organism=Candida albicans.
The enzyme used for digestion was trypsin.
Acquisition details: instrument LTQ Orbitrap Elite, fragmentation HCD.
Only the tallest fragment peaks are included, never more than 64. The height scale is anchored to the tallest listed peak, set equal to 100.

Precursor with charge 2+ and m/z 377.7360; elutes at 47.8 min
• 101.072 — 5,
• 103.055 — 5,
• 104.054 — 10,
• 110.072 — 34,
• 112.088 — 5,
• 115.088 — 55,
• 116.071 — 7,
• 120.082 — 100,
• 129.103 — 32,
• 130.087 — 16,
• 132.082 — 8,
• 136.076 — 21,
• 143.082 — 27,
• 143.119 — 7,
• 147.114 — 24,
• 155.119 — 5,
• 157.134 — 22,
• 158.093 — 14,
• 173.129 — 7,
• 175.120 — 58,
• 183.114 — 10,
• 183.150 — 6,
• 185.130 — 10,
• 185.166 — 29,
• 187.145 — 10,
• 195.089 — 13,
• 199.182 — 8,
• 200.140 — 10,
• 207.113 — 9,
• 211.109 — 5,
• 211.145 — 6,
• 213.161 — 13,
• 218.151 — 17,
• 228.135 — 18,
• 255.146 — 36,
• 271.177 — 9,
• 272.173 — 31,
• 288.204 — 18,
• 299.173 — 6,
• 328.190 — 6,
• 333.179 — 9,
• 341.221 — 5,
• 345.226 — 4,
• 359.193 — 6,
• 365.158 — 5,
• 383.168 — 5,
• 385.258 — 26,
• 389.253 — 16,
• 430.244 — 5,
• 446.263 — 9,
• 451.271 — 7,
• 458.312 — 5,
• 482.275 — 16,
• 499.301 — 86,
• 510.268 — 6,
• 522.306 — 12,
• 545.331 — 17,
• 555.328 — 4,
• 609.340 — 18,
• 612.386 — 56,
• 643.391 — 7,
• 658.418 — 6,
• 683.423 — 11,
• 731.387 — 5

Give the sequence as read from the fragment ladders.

The neutral mass is 753.457 Da for the 2+ precursor at m/z 377.7360.

y series, read from the C-terminus, beginning at water plus a proton (19.018):
y1 175.120: +156.102 = R
y2 272.173: +97.053 = P
y3 385.258: +113.085 = L/I
y4 499.301: +114.043 = N
y5 612.386: +113.085 = L/I
y6 683.423: +71.037 = A
Whole peptide (MH+) minus the last y ion: 71.04 = A

AALNLPR matches; calculated mass 753.450 Da. These steps cannot tell L from I.

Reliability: almost certain, 99%
Peak annotations: 499.301 = y4; 175.120 = y1; 612.386 = y5; 115.088 = a2; 255.146 = y2-NH3; 272.173 = y2; 143.082 = b2; 385.258 = y3; 482.275 = y4-NH3; 158.093 = y1-NH3; 683.423 = y6; 299.173 = internal ALN; 112.088 = imm(R-NH3); 341.221 = internal LNL